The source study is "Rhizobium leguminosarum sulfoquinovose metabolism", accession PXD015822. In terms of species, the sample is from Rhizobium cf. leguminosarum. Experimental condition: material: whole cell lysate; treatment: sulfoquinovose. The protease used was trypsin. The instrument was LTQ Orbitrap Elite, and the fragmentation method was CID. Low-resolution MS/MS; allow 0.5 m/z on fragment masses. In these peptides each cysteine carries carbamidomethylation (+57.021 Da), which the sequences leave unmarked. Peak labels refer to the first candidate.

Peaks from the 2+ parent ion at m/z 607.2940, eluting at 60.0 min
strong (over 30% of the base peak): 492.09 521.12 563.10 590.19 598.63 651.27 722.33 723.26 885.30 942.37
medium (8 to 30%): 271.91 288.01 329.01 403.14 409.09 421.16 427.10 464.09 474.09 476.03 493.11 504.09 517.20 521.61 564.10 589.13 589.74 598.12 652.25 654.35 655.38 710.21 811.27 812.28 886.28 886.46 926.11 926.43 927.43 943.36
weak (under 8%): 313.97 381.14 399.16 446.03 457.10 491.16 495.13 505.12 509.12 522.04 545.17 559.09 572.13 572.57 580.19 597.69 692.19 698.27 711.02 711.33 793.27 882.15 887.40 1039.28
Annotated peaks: 288.01 [y2 +LR] | 403.14 [y3 +D] | 504.09 [y4 +T] | 651.27 [y5 +F] | 722.33 [y6 +A] | 885.30 [y7 +Y] | 942.37 [y8 +G] | 521.12 [y9++ +V] | 271.91 [b3 +GDV] | 329.01 [b4 +G] | 492.09 [b5 +Y] | 563.10 [b6 +A] | 710.21 [b7 +F] | 811.27 [b8 +T] | 926.43 [b9 +D] | 1039.28 [b10 +L] | 474.09 [b5-H2O] | 545.17 [b6-H2O] | 692.19 [b7-H2O] | 793.27 [b8-H2O] | 464.09 [a5] | 598.63 [p-H2O++] | 493.11 [b5 iso1] | 505.12 [y4 iso1] | 564.10 [b6 iso1] | 652.25 [y5 iso1] | 711.02 [b7 iso1] | 723.26 [y6 iso1] | 886.28 [y7 iso1] | 943.36 [y8 iso1]
Possible peptides:
  GDVGYAFTDLR - near certain, 99%
Formula: C54H80N14O18
Bonds covered: 9 of 10
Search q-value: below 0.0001
Observed mass: 1212.573 Da
Order taken from the database: G1-D2